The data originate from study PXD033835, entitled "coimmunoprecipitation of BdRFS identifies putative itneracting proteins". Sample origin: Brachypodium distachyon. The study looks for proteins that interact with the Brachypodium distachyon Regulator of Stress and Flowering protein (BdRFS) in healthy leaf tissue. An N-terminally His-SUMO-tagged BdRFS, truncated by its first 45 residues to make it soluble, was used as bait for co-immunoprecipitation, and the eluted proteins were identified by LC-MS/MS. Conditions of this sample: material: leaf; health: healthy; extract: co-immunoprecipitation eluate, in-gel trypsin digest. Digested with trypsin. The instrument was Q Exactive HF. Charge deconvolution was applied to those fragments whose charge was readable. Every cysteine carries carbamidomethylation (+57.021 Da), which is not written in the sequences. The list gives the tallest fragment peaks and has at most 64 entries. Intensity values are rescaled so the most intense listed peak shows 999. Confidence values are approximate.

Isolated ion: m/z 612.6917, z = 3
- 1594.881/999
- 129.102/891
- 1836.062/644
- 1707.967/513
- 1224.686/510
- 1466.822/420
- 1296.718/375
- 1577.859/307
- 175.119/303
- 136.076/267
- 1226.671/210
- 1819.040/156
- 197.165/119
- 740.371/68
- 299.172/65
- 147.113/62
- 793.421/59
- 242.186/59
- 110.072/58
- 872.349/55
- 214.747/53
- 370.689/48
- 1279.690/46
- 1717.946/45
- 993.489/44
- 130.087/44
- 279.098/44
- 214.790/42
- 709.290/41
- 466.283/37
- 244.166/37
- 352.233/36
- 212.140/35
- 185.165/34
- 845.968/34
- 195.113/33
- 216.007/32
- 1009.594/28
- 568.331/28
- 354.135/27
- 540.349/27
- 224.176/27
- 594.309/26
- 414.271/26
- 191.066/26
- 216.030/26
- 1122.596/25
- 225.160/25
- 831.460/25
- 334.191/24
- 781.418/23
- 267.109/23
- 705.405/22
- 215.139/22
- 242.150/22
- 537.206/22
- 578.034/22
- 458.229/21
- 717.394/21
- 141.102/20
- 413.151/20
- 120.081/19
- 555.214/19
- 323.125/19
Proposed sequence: KIQGIPHLRPTEYKR
Probability correct: 99%
PTMs: none | Molecular formula: C83H138N26O21 | Explained intensity: 58% | Bonds covered: 7 of 14 | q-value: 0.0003 | Precursor neutral mass: 1835.053 Da | Order not shown by the fragments: P6-R9, P10-K14
Annotation: [(110.072, "imm(H)"), (136.076, "imm(Y)"), (175.119, "y_1"), (224.176, "b_2-H2O"), (225.160, "b_2-NH3"), (242.150, "int(IQ)"), (242.186, "b_2"), (299.172, "int(IQG)"), (352.233, "b_3-H2O"), (540.349, "b_5"), (705.405, "y_11²⁺"), (793.421, "y_6"), (845.968, "y_14-NH3²⁺"), (1279.690, "y_10-NH3"), (1296.718, "y_10"), (1466.822, "y_12"), (1577.859, "y_13-NH3"), (1594.881, "y_13"), (1707.967, "y_14"), (1836.062, "precursor")]